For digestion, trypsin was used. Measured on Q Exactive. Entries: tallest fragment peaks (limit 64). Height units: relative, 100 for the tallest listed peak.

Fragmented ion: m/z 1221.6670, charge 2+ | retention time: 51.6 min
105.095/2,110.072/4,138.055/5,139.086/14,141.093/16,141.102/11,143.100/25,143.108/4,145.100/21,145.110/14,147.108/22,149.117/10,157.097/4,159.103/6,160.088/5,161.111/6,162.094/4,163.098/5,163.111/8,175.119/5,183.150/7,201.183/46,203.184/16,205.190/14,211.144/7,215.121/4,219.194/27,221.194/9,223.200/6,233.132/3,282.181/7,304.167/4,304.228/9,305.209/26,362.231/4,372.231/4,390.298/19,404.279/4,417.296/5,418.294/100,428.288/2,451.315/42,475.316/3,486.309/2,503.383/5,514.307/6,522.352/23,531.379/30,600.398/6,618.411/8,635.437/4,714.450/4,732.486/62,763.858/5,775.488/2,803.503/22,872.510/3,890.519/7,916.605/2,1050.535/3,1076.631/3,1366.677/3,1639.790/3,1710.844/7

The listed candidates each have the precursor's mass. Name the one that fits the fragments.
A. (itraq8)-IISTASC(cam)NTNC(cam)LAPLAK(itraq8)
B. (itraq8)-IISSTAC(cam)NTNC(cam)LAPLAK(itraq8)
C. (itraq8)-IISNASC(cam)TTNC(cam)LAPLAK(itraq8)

(itraq8)-IISNASC(cam)TTNC(cam)LAPLAK(itraq8), labeled C. Matching b and y ions: 12 for A, 12 for B and 15 for C.

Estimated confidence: 99%
Assignments:
418.294	b1
732.486	y4
451.315	y1
531.379	b2
305.209	cleaved tag
522.352	y2
803.503	b5
390.298	a1
618.411	b3
183.150	internal PL-28
282.181	internal LAP
890.519	b6
1710.844	b13
211.144	internal PL
600.398	b3-18
503.383	a2
714.450	b4-18
635.437	y3
1366.677	b10
872.510	b6-18
1076.631	y7
1639.790	b12
1050.535	b7
916.605	y6
775.488	a5